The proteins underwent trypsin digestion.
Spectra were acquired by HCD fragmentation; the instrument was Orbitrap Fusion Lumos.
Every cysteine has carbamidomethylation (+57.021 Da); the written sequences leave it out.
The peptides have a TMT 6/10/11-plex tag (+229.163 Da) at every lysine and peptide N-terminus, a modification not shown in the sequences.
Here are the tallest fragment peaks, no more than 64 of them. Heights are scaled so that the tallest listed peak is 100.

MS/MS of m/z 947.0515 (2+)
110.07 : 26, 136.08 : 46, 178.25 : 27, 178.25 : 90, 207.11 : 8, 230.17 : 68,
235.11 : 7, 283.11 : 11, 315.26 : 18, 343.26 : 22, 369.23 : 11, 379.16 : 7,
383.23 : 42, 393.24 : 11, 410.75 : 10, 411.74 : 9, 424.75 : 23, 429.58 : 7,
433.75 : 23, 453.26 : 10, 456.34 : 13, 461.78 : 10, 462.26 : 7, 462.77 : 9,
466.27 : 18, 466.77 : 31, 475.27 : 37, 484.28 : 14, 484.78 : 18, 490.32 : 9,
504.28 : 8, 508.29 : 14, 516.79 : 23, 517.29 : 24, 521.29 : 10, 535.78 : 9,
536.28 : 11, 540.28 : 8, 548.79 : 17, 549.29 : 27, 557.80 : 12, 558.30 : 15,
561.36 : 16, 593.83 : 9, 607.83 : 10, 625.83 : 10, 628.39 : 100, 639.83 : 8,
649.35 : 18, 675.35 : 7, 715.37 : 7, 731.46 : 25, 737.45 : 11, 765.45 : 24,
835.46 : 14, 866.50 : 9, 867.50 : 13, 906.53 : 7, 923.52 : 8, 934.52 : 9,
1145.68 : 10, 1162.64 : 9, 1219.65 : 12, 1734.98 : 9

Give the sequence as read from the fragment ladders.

The neutral mass is 1892.088 Da for the 2+ precursor at m/z 947.0515.

y ions, from the C-terminus, starting at water plus a proton (19.018):
y ion 490.32: +471.30 = a gap that fits K(+229.16) + N (order open)
y ion 561.36: +71.04 = A
y ion 731.46: +170.10 = a gap that fits A + V, or G + L/I (order open)
y ion 1145.68: +414.22 = an unread stretch
MH+ minus the last y ion: 747.42 = an unread stretch

The b series is read from the N-terminus and starts from a proton (1.007):
b1 393.24: +392.23 = Y with the terminal +229.16
b2 521.29: +128.05 = Q
b3 649.35: +128.06 = Q
b5 835.46: +186.11 = a gap that fits S + V (order open)
b6 934.52: +99.06 = V
b8 1162.64: +228.12 = a gap that fits D + L/I, or E + V (order open)
b9 1219.65: +57.01 = G

From b 649.35, y 1145.68 and the neutral mass: 99.07 = V
From b 835.46, y 1145.68 and the neutral mass: 87.04 = S
From b 1219.65, y 561.36 and the neutral mass: 113.09 = L/I

Combined: YQQVSV(228.12 Da)GLA(471.30 Da). These steps give only the mass of each gap. Read L as L or I.

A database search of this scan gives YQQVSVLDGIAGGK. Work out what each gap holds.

Gap 228.12 -> LD (228.111)
Gap 471.30 -> GGK(+229.16) (471.301)
Peptide mass: 1892.077 Da (calculated).

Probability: 99%
Fragment matches:
490.32  y3
561.36  y4
731.46  y6
1145.68  y10
393.24  b1
521.29  b2
649.35  b3
835.46  b5
934.52  b6
1162.64  b8
1219.65  b9
906.53  a6
136.08  imm. Y
230.17  tag ion